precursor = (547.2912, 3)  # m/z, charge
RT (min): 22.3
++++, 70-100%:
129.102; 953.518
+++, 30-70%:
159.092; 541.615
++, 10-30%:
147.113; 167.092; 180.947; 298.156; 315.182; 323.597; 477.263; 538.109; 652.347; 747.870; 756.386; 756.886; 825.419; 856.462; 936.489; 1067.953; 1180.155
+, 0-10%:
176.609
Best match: KDEWKPAERPQQK, 0.90
PTMs: none
Chemical formula: C72H114N22O22
Monoisotopic mass: 1638.8478 Da
Error: +2.4 ppm
Backbone bonds with an ion: 4 of 12
Protein match: Titin isoform X1 (LOC113495447, A0A7E5VNR1)
Location: 1618-1630
Stretches of unproven order: D2-K5, A7-Q12
Identified fragments: [(129.102, "y1-H2O"), (147.113, "y1"), (159.092, "W immonium"), (315.182, "int(WK)"), (477.263, "y8^2"), (541.615, "precursor-NH3^3"), (747.870, "y12-NH3^2"), (756.386, "y12^2"), (756.886, "y12^2+i"), (856.462, "y7"), (936.489, "y8-NH3"), (953.518, "y8")]

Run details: Sample: Trichoplusia ni. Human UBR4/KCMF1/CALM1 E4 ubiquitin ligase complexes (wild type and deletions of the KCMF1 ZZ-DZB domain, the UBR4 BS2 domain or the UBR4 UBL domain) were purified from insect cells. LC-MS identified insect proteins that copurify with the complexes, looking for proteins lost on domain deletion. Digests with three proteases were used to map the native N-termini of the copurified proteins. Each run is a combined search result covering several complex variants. Recorded for this sample: strain: High Five cells; material: purified recombinant human UBR4/KCMF1/CALM1 complex with copurified insect proteins; extract: HisTrap affinity and size-exclusion purification. Digestion of the proteins employed trypsin. The peptide ions were fragmented by HCD; the mass spectrometer was Orbitrap Exploris 480.